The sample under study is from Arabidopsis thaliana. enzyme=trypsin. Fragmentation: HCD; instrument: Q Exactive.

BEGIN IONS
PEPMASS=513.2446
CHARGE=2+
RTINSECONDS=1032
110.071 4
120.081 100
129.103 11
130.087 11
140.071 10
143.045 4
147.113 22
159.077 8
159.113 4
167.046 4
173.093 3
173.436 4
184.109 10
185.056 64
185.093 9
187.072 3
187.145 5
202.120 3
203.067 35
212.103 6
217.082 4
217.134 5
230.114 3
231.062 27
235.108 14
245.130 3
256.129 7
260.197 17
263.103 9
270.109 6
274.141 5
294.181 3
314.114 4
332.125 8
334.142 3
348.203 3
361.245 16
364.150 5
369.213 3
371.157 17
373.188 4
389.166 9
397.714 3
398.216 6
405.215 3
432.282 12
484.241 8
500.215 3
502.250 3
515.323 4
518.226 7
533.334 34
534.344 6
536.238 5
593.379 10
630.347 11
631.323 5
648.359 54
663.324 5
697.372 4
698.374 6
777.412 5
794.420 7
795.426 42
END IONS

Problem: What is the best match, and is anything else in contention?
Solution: DDFDTATIK
How sure: almost certain

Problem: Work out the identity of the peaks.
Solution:
ion	m/z
F immonium	120.081
y6	648.359
y7	795.426
a2	203.067
y5	533.334
b2	231.062
y1	147.113
y2	260.197
y3	361.245
internal DF-CO	235.108
y4	432.282
y6-H2O	630.347
y1-H2O	129.103
y1-NH3	130.087
internal DF	263.103
internal DTAT	389.166
internal TAT-H2O	256.129
y7 2+	398.216
internal TAT	274.141
y7-H2O	777.412
internal FDT	364.150
y5-H2O	515.323
internal DT	217.082
internal TA	173.093

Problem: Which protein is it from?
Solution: Ornithine transcarbamylase, chloroplastic (OTC, O50039), residues 79 to 87 (shared; other genes: 2).